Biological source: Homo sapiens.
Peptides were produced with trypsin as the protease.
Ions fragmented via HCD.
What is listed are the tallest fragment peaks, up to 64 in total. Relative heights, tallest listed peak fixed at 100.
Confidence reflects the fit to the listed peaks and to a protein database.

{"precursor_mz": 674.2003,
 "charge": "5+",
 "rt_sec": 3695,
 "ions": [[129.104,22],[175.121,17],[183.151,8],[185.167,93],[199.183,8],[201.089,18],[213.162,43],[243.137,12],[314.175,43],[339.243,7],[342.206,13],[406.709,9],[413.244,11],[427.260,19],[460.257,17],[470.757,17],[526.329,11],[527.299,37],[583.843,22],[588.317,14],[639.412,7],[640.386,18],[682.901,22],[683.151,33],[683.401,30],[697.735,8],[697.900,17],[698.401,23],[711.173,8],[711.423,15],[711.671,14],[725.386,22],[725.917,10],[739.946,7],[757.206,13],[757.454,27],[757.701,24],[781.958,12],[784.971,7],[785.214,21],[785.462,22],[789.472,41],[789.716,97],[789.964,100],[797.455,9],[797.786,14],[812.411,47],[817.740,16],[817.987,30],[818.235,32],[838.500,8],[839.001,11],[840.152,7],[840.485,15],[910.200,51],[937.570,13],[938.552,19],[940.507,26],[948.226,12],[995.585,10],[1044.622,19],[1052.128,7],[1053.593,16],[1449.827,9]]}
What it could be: {"VLEALLPLKGLEERVAAAVDLIIKSHQGLDR": "99%"}
Calculated monoisotopic mass: 3365.9399 Da | Mass error: +7.5 ppm | Intensity explained: 49% | Bonds covered: 18 of 30 | Order taken from the database: V1-L2, P7-L8, G10-E12, E13-A18, S25-H26, G28-D30
Peaks accounted for:
mz,ion
175.121,y1
185.167,a2
201.089,internal-EA
213.162,b2
243.137,internal-LE
314.175,y8^3
339.243,internal-PLK
342.206,b3
406.709,y7^2
413.244,b4
427.260,y11^3
460.257,y4
470.757,y8^2
526.329,b5
527.299,y9^2
583.843,y10^2
588.317,y5
639.412,b6
640.386,y11^2
697.735,y19^3
697.900,y12^2
698.401,y12^2 iso1
797.455,y22^3
797.786,y22^3 iso1
812.411,y7
840.152,y23^3
840.485,y23^3 iso1
910.200,y25^3
937.570,b18^2
940.507,y8
1044.622,b20^2
1053.593,y9